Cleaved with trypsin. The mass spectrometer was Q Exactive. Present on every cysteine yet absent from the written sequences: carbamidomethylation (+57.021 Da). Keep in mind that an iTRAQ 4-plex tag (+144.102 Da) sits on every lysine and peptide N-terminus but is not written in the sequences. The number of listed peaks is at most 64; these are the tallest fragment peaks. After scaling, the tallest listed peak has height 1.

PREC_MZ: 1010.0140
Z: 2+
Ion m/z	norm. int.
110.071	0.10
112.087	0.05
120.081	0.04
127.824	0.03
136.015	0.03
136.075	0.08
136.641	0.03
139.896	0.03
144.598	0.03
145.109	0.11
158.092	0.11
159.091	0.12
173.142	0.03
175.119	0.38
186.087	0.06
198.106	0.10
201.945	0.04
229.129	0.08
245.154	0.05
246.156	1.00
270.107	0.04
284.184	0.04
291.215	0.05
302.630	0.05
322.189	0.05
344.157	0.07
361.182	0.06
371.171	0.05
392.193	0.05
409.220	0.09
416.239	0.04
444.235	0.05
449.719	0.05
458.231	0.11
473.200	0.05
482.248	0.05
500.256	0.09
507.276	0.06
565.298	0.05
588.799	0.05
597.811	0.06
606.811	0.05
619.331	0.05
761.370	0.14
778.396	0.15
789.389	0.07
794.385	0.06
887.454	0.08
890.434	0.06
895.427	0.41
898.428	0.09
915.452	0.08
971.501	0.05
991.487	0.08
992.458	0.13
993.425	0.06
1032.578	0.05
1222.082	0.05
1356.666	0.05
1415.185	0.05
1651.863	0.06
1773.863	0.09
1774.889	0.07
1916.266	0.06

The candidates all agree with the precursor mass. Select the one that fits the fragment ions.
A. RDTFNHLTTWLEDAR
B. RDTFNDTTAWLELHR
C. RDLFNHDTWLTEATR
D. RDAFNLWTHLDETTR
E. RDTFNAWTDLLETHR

Answer: A, RDTFNHLTTWLEDAR. Count of matched b and y ions: 11 for A, 3 for B, 2 for C, 2 for D and 3 for E.

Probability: 99%
Marked peaks: {"110.071": "imm. H", "112.087": "imm. R-NH3", "120.081": "imm. F", "145.109": "cleaved tag", "158.092": "y1-NH3+", "159.091": "imm. W", "175.119": "y1+", "229.129": "y2-NH3+", "246.156": "y2+", "344.157": "y3-NH3+", "361.182": "y3+", "416.239": "b2+", "473.200": "y4-NH3+", "500.256": "b3-NH3+", "565.298": "b8++", "606.811": "b9-H2O++", "761.370": "b5-NH3+", "778.396": "b5+", "789.389": "y6+", "887.454": "a6+", "890.434": "y7+", "898.428": "b6-NH3+", "915.452": "b6+", "991.487": "y8+", "1773.863": "b13+"}